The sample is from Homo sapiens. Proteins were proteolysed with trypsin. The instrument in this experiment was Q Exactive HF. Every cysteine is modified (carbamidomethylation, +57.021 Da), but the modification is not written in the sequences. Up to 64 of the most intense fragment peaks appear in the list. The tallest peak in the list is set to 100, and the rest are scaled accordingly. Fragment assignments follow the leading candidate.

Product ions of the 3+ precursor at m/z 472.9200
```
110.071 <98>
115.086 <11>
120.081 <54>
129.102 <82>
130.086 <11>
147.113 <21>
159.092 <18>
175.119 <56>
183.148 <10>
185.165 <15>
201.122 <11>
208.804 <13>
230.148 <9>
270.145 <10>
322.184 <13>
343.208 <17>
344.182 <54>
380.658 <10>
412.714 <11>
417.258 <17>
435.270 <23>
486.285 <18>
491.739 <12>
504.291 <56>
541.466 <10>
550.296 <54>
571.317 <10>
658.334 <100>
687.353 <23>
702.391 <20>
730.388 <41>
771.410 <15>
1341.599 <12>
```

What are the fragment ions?
175.119,y1 +R
322.184,y2 +F
435.270,y3 +I
550.296,y4 +D
687.353,y5 +H
344.182,y5 2+
417.258,b3 +RIF
504.291,b4 +S
730.388,b6 +PE
491.739,b8 2+ +HD
486.285,b4-H2O
702.391,a6
110.071,imm(H)
120.081,imm(F)

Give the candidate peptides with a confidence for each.
RIFSPEHDIFR
Confidence: secure

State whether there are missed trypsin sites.
No cut occurred after R1, so the count is 1.